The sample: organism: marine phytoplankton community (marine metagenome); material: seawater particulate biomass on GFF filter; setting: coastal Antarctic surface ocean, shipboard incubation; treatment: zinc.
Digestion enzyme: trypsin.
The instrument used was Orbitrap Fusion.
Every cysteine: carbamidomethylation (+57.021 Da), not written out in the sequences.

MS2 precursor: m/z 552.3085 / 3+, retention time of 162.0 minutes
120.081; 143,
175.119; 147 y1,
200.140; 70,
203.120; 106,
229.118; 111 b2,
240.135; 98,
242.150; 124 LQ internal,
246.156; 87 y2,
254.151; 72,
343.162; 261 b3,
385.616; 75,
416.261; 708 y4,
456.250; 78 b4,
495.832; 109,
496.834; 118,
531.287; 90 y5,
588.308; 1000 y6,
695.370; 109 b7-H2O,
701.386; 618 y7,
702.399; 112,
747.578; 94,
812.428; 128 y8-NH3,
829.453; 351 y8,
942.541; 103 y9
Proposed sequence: IDNIGTVLQIGDGIAR
ID confidence: confident
Mods: none | Formula: C71H123N21O24 | Calculated monoisotopic mass: 1653.9050 Da | Intensity explained: 80% | Cleavages seen: 11 of 15 | Measured neutral mass: 1653.904 Da | Residues the ladder does not order: I1-D2, G5-V7, G13-I14